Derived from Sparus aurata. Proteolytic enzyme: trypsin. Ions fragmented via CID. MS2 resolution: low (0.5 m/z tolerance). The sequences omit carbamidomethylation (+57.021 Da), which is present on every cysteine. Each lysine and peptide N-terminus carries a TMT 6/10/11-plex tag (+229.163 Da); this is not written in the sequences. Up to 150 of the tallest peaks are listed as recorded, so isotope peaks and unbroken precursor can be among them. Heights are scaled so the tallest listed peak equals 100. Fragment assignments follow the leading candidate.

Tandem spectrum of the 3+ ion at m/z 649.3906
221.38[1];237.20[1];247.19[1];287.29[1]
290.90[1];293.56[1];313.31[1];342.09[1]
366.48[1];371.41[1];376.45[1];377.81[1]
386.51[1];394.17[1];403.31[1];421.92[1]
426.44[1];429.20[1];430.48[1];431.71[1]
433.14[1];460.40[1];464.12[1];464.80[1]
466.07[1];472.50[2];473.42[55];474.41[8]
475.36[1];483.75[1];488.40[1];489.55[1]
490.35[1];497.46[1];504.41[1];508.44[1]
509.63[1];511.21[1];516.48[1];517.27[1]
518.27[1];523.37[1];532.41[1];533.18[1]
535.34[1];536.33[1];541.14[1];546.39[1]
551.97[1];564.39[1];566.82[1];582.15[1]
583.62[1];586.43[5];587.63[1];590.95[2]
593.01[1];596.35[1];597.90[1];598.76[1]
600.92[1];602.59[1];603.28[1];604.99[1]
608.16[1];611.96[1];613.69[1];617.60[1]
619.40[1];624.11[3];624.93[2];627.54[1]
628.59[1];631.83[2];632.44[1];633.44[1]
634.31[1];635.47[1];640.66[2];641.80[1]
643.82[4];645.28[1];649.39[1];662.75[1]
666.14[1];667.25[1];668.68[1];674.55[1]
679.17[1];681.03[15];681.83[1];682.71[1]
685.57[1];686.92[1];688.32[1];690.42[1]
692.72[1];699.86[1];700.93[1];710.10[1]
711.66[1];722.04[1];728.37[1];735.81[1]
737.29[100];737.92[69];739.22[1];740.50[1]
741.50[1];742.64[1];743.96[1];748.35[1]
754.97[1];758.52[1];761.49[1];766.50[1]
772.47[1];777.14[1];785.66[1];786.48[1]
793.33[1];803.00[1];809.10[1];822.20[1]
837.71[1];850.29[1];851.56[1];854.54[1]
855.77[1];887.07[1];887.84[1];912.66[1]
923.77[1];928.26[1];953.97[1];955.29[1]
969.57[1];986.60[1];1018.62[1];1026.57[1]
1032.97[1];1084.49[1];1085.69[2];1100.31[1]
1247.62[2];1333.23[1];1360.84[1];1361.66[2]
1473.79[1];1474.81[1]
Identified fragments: y2 +PK at 473.42, y3 +I at 586.43, b10++ at 681.03, b11++ +I at 737.29, precursor-H2O+++ at 643.82, y2 isotope at 474.41, y3 isotope at 587.63
Candidate: EVLGLLDDYLIPK - 90%
Modifications: only the fixed ones
Formula: C86[13C]8H154N16[15N]2O25
Matched intensity: 55%
Protein match: Tyrosine 3-monooxygenase/tryptophan 5-monooxygenase activation protein, beta polypeptide like (LOC115567184, A0A671V5M6)
Measured neutral mass: 1945.150 Da